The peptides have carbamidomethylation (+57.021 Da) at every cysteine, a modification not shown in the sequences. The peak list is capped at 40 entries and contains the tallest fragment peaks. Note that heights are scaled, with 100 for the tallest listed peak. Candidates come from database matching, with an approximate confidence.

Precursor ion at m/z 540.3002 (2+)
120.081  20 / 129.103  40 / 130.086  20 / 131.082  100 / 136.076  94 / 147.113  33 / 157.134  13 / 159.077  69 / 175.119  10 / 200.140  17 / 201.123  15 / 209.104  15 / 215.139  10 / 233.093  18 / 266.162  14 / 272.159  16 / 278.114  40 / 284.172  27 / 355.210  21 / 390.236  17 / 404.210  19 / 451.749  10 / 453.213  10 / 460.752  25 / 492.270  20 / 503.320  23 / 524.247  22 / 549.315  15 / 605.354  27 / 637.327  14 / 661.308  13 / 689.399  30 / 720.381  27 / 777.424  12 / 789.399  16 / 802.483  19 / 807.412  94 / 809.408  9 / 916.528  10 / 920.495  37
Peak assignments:
147.113 → y(1)
390.236 → y(4)
503.320 → y(5)
689.399 → y(6)
802.483 → y(7)
916.528 → y(8)
278.114 → b(2)
129.103 → y(1)-18
130.086 → y(1)-17
136.076 → Y immonium
Match: YNIWLGSVK
Assignment confidence: 99%
Alternatives: none in contention
Calculated mass: 1078.5811 Da
Explained intensity: 31%
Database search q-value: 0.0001
Precursor neutral mass: 1078.586 Da

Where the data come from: Proteins were cut into peptides with trypsin. Fragmented using HCD.